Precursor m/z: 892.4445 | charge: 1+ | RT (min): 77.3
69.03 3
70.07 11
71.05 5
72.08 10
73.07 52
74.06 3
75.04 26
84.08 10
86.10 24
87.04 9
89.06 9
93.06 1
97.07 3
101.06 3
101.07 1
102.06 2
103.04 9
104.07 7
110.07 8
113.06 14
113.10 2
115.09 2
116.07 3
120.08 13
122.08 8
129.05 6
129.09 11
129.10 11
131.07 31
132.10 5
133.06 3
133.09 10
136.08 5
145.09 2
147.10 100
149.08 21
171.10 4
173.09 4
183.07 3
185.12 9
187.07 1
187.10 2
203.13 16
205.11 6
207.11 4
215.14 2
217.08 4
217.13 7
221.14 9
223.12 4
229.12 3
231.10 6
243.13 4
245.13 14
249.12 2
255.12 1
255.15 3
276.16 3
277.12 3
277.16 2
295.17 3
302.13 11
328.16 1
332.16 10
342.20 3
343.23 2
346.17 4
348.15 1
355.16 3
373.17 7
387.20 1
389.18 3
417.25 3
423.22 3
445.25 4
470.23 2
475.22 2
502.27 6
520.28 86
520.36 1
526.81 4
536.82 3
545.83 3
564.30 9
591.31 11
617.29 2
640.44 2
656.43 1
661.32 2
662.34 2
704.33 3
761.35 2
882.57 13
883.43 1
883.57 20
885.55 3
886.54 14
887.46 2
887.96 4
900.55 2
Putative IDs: {"TEAAMEKL": "fairly high"}
Bonds covered: 4 of 7
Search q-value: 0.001
Protein: Protein RIC-3 (RIC3, Q7Z5B4)
Position in protein: 157-164
Taxon: Homo sapiens
Precursor neutral mass: 891.437 Da
Residues the ladder does not order: T1-E2, M5-K7
Assigned peaks: a(1) 74.06, Imm-K-NH3 84.08, Imm-L/I 86.10, Imm-E 102.06, y(1) 132.10, b(2) 231.10, b(3) 302.13, b(4)-H2O 355.16, b(4) 373.17, y(4)-H2O 502.27, y(4) 520.28, y(5) 591.31, y(6) 662.34, b(7) 761.35

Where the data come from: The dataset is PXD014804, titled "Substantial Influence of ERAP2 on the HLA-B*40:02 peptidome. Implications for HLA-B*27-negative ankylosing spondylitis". Species of origin: Homo sapiens. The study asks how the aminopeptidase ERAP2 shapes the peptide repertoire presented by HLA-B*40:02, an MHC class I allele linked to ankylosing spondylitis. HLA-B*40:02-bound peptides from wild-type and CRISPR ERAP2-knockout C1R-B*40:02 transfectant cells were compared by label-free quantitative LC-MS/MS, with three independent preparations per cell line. The sample: strain: HMy2.C1R transfected with HLA-B*40:02; material: B lymphoblastoid cells; extract: HLA class I-bound peptides (W6/32 immunoaffinity, acid elution). Prep note: protease digestion skipped. The instrument was Q Exactive, and the fragmentation method was HCD.